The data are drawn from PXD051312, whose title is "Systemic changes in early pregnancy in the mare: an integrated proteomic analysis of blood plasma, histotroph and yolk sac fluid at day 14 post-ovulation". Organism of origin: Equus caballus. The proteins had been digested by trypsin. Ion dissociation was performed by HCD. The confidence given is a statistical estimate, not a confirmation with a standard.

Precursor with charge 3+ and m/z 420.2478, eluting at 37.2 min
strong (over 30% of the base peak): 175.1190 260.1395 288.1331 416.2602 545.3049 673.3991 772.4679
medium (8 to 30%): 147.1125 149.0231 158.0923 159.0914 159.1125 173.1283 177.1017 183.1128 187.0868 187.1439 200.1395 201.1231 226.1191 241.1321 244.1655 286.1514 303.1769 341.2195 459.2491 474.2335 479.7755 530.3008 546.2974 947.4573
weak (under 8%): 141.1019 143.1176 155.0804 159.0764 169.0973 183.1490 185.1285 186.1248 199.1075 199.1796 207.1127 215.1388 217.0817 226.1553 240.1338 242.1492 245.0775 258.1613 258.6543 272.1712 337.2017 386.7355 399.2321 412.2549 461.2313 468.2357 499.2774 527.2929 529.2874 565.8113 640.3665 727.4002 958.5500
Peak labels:
- y1 +R, 175.1190
- y2 +Q, 303.1769
- y3 +L, 416.2602
- y4 +E, 545.3049
- y5 +K, 673.3991
- y5²⁺, 337.2017
- y6 +V, 772.4679
- y6²⁺, 386.7355
- y7 +W, 958.5500
- y7²⁺, 479.7755
- y8²⁺ +T, 530.3008
- b2 +AK, 200.1395
- y1-NH3, 158.0923
- y2-NH3, 286.1514
- y3-NH3, 399.2321
- y4-H2O, 527.2929
- b2-NH3, 183.1128
- int. LQ, 242.1492
- int. TW-CO, 260.1395
- int. TW, 288.1331
- imm W, 159.0914
Proposed peptide: AKTWVKELQR
Estimated probability: 99%
Chemical formula: C57H95N17O15; Intensity explained: 62%; Cleavages seen: 8 of 9; Protein match: small monomeric GTPase (RAB5B, A0A5F5Q1S9); Location: 160-169; Residues the ladder does not order: A1-K2